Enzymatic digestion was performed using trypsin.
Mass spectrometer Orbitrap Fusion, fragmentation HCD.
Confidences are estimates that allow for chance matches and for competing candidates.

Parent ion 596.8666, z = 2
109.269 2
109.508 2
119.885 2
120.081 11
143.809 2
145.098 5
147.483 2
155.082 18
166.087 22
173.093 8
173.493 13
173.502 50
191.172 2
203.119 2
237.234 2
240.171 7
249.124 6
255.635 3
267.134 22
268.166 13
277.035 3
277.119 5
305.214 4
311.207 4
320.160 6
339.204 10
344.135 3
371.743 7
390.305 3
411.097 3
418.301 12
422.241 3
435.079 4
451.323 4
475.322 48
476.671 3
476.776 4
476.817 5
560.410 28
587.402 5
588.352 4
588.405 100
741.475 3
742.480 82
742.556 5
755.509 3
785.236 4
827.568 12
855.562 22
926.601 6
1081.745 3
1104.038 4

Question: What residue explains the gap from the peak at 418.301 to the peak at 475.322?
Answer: For a gap of 57.021, the match is glycine (G), with residue mass 57.021.

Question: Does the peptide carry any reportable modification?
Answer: Yes, it bears a TMTpro tag on the N-terminus.

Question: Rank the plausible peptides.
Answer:
  (+304.21)-LGLPGLATF [99%]

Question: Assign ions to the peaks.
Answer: immonium F = 120.081 | int(AT-CO) = 145.098 | int(PG) = 155.082 | y1 = 166.087 | int(AT) = 173.093 | y2-H2O = 249.124 | y2 = 267.134 | int(GLP) = 268.166 | tag ion = 305.214 | y3-H2O = 320.160 | int(PGLA) = 339.204 | a1 = 390.305 | b1 = 418.301 | b2 = 475.322 | a3 = 560.410 | prec-NH3 2+ = 588.352 | b3 = 588.405 | b5 = 742.480 | a6 = 827.568 | b6 = 855.562 | b7 = 926.601

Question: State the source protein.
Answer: Integrin alpha-3 (Itga3, Q62470), residues 423 to 431.

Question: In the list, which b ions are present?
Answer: b1, b2, b3, b5, b6 and b7.

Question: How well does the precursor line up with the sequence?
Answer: Against the calculated m/z of 596.8667, the error is -0.1 ppm.

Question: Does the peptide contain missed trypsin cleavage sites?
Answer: The peptide contains none.